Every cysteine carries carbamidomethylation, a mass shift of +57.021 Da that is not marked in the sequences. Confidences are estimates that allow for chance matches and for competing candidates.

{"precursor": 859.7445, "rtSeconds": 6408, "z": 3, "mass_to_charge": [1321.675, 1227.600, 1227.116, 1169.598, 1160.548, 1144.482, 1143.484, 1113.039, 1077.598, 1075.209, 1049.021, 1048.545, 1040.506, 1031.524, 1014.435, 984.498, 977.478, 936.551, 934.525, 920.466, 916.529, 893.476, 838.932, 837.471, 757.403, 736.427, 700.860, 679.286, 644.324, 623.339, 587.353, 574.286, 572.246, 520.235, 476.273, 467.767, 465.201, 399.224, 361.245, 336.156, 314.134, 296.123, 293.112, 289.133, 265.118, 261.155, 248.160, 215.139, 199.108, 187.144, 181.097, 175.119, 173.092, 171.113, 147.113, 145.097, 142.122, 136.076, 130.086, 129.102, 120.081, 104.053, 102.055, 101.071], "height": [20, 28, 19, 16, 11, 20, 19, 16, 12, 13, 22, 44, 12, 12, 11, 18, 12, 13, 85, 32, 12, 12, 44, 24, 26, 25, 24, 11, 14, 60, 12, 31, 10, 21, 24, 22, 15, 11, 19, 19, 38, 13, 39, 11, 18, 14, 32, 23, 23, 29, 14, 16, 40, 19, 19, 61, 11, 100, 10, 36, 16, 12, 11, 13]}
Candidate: TAYEFCKNELGSENPTIFDITK
Estimated confidence: almost certain, 99%
Modified residues: only the fixed ones
Formula: C114H173N27O39S
Monoisotopic mass: 2576.2105 Da
Mass error: +0.5 ppm
Matched intensity: 61%
Backbone bonds with an ion: 14 of 21
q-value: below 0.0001
Precursor neutral mass: 2576.212 Da
Ion assignments: imm E 102.055, imm F 120.081, y1-H2O+ 129.102, y1-NH3+ 130.086, imm Y 136.076, a2+ 145.097, y1+ 147.113, internal-LG 171.113, b2+ 173.092, internal-PT-H2O 181.097, internal-TI-CO 187.144, internal-PT 199.108, internal-TI 215.139, y2+ 248.160, internal-YE-CO 265.118, internal-CK 289.133, internal-YE 293.112, b3+ 336.156, y3+ 361.245, b4+ 465.201, y8++ 467.767, y4+ 476.273, b9++ 572.246, internal-PTIFD 574.286, y5+ 623.339, y6+ 736.427, y7+ 837.471, y8+ 934.525, b8+ 1014.435, b9+ 1143.484, b9+ M+1 1144.482, y12+ 1321.675

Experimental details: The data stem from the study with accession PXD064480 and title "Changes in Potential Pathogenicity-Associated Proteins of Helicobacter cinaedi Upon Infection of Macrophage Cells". The sample is from Helicobacter cinaedi CCUG 18818 = ATCC BAA-847. Proteins were cut into peptides with trypsin. Note that the instrument was Q Exactive HF.